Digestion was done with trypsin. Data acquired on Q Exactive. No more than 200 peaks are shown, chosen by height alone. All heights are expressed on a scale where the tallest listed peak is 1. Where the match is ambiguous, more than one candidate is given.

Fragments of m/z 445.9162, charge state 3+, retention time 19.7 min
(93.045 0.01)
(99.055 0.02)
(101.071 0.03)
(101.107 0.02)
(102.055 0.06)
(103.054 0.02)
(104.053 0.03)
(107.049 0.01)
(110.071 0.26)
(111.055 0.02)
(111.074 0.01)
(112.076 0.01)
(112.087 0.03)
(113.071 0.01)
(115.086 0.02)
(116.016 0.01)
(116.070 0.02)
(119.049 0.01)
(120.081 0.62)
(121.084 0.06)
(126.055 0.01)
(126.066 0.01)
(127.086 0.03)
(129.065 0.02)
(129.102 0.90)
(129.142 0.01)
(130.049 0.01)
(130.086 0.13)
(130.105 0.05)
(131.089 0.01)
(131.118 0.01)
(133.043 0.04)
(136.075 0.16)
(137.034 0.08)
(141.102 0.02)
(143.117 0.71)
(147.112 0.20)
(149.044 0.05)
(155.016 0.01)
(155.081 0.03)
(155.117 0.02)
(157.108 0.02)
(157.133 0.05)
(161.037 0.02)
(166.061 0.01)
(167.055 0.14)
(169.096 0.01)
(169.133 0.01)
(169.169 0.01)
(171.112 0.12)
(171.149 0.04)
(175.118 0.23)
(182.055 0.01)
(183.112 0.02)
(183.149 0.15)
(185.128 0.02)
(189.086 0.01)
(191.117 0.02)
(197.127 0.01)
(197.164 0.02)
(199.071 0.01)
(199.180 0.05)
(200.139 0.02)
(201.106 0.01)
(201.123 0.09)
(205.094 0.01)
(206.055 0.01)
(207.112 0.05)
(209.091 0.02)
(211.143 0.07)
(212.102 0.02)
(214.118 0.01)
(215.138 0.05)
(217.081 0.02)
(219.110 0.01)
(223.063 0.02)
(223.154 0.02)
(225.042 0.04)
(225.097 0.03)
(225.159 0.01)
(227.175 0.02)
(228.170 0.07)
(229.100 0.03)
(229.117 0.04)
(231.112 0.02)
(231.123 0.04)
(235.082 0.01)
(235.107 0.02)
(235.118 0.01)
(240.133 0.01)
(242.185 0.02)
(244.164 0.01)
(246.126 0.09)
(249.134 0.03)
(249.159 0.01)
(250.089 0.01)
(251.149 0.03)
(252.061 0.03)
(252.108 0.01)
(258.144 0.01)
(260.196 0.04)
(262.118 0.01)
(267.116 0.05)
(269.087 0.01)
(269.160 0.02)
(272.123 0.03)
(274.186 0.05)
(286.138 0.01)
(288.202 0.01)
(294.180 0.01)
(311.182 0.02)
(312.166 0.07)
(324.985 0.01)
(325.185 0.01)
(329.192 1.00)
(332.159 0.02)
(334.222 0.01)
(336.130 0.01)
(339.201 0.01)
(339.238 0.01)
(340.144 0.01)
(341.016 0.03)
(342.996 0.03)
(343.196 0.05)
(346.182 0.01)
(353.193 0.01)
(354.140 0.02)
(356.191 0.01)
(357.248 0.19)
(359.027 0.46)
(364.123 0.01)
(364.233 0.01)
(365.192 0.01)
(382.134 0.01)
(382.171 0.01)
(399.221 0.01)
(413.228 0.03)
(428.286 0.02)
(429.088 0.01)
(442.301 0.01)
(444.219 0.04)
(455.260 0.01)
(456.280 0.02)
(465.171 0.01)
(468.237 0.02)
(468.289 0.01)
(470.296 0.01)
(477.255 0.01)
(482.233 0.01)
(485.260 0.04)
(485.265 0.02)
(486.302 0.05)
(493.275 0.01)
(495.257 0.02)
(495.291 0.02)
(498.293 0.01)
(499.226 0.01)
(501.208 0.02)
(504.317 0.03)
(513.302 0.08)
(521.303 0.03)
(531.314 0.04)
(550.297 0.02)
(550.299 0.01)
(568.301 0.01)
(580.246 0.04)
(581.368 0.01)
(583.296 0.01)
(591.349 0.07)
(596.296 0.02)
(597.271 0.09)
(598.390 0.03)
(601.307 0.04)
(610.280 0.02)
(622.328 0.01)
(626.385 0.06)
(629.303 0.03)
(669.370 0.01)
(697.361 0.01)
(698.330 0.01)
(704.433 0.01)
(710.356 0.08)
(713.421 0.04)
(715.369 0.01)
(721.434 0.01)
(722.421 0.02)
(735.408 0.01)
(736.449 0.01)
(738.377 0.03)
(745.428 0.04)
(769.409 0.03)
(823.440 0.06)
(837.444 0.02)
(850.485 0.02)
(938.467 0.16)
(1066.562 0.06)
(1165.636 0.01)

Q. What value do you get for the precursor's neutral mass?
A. The m/z less the proton mass (1.00728), all multiplied by 3, is 1334.727 Da.

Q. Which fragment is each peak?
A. 101.107: Imm-K | 110.071: Imm-H | 111.074: Imm-H M+1 | 112.087: Imm-R-NH3 | 143.117: a2 | 157.108: y1-H2O | 171.112: b2 | 175.118: y1 | 242.185: a3 | 311.182: y3-H2O | 312.166: y3-NH3 | 329.192: y3 | 343.196: internal VKD | 356.191: y9 3+ | 382.171: internal IH[+15.9949]D | 444.219: y4 | 456.280: internal LVKD | 470.296: internal KDII | 495.257: internal DIIH[+15.9949] | 495.291: b5-H2O | 513.302: b5 | 580.246: y5-NH3 | 597.271: y5 | 598.390: a6 | 626.385: b6 | 710.356: y6 | 823.440: y7 | 938.467: y8 | 1066.562: y9 | 1165.636: y10

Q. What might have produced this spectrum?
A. GLVKDIIH[+15.9949]DPGR (confidence 90%)